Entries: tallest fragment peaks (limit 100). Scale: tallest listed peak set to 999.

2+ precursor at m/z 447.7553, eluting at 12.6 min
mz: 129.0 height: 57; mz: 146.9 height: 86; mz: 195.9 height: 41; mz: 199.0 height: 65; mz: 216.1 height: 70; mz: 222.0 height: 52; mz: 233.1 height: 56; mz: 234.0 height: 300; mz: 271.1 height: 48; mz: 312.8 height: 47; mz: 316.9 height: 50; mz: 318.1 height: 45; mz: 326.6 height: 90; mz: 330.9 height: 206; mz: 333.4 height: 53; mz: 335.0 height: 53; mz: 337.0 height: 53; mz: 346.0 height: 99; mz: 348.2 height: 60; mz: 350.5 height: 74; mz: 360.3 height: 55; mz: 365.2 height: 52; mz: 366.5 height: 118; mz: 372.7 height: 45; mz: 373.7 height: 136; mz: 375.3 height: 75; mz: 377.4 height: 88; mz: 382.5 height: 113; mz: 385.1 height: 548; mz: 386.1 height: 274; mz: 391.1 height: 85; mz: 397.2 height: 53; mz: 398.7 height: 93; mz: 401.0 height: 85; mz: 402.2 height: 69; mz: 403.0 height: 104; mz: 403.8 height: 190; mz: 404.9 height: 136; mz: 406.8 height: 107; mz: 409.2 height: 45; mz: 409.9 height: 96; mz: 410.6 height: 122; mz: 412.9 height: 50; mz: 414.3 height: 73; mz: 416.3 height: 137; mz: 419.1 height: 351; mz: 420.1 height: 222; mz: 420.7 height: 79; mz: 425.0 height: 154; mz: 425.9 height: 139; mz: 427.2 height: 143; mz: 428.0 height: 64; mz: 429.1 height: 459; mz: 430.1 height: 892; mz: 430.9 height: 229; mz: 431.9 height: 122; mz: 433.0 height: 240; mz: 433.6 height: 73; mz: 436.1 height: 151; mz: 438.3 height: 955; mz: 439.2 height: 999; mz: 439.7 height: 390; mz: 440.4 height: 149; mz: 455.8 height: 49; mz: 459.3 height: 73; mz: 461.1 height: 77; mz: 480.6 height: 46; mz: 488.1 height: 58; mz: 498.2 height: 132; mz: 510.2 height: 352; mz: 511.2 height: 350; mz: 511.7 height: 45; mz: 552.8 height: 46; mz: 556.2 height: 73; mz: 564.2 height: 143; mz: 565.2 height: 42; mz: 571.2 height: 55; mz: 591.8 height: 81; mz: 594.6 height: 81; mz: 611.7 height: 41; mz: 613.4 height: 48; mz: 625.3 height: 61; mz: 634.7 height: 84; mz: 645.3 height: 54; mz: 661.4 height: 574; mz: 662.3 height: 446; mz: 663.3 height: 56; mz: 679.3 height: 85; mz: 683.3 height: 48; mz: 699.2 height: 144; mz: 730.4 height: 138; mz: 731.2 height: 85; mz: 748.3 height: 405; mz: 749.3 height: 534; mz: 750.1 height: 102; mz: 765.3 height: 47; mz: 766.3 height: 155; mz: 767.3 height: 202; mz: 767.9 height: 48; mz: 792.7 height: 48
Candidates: {"LRDLYSK": 0.80}
Measured neutral mass: 893.496 Da
Annotated peaks:
y(1)-H2O	129.0
y(1)	146.9
y(2)-H2O	216.1
y(2)	234.0
b(3)	385.1
y(6)(2+)	391.1
y(3)	397.2
prec-NH3(2+)	439.7
b(4)	498.2
y(4)	510.2
b(5)	661.4
b(6)	748.3

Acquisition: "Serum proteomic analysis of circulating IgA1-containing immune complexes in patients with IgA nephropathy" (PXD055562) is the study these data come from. The sample comes from Homo sapiens. The study asks which serum proteins travel with IgA1 in circulating immune complexes in IgA nephropathy. Serum IgA1 from patients and healthy controls was purified and separated by size exclusion chromatography into three molecular forms: immune complexes, polymeric IgA1 and monomeric IgA1. Each form was proteolytically digested and its proteome profiled by LC-MS. Sample conditions: material: blood serum; extract: IgA1 immune complex fraction. Digestion: trypsin. Instrument of acquisition: LTQ Orbitrap Velos. Fragment tolerance: 0.5 m/z.